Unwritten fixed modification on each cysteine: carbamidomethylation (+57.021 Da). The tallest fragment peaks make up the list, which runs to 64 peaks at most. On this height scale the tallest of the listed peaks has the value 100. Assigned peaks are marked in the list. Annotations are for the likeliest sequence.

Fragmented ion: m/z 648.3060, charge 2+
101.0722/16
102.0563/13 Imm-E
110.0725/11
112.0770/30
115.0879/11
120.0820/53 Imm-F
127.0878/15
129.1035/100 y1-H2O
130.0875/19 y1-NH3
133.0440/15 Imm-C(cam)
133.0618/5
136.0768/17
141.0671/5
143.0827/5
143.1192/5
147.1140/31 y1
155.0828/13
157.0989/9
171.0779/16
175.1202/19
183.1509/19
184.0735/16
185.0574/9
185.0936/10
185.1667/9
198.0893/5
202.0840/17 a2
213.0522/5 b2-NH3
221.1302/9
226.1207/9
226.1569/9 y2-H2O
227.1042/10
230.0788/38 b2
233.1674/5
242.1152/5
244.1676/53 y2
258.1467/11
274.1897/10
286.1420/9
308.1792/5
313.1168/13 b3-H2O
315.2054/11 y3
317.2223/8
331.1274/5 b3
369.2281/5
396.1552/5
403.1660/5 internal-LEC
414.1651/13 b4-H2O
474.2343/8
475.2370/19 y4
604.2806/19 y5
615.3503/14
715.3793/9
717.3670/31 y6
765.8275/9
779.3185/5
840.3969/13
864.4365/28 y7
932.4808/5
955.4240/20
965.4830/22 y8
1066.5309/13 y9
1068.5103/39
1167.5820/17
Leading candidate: N(deam)NTTFLECAPK
Assignment confidence: 0.55
Also possible: NN(deam)TTFLECAPK - 0.40
Protein: Semaphorin-3C (SEMA3C, Q99985) | Protein positions: 585-595 | Species: Homo sapiens | Measured neutral mass: 1294.597 Da

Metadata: The sample material stems from Homo sapiens. The peptides result from digestion with trypsin. For these spectra the fragmentation method was HCD.